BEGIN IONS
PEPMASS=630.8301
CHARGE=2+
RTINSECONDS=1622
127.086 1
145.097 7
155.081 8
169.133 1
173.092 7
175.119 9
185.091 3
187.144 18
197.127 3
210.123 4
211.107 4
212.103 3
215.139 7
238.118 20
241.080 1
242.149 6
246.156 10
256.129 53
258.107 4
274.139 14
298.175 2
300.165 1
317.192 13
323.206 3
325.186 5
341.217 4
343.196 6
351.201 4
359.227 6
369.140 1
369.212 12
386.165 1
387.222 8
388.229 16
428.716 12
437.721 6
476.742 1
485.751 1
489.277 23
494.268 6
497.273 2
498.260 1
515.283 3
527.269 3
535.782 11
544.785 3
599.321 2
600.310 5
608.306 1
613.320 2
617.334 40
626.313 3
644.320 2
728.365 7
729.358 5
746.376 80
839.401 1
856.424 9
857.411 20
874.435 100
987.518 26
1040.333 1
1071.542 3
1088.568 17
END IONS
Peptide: ATTLQEQTAAAR
Match confidence: 99%
Runners-up: nothing close
Calculated mass: 1259.6470 Da
Observed mass: 1259.646 Da
Order taken from the database: A1-T2
Fragment ions: a2 = 145.097 | b2-18 = 155.081 | b2 = 173.092 | y1 = 175.119 | int(TL-28) = 187.144 | int(TL-18) = 197.127 | int(TL) = 215.139 | int(LQ) = 242.149 | y2 = 246.156 | b3-18 = 256.129 | int(QE) = 258.107 | b3 = 274.139 | y3-17 = 300.165 | y3 = 317.192 | int(TLQ-18) = 325.186 | int(TLQ) = 343.196 | a4 = 359.227 | b4-18 = 369.212 | int(QEQ) = 386.165 | b4 = 387.222 | y4 = 388.229 | y8-18^2 = 428.716 | y8^2 = 437.721 | y9-17^2 = 485.751 | y5 = 489.277 | y9^2 = 494.268 | b5-18 = 497.273 | b5 = 515.283 | y10-18^2 = 535.782 | y10^2 = 544.785 | y6-18 = 599.321 | y6-17 = 600.310 | y6 = 617.334 | b6-18 = 626.313 | b6 = 644.320 | y7-18 = 728.365 | y7 = 746.376 | y8-18 = 856.424 | y8-17 = 857.411 | y8 = 874.435 | y9 = 987.518 | y10-17 = 1071.542 | y10 = 1088.568

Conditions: The sample analysed here came from Homo sapiens. The fragments were produced by HCD.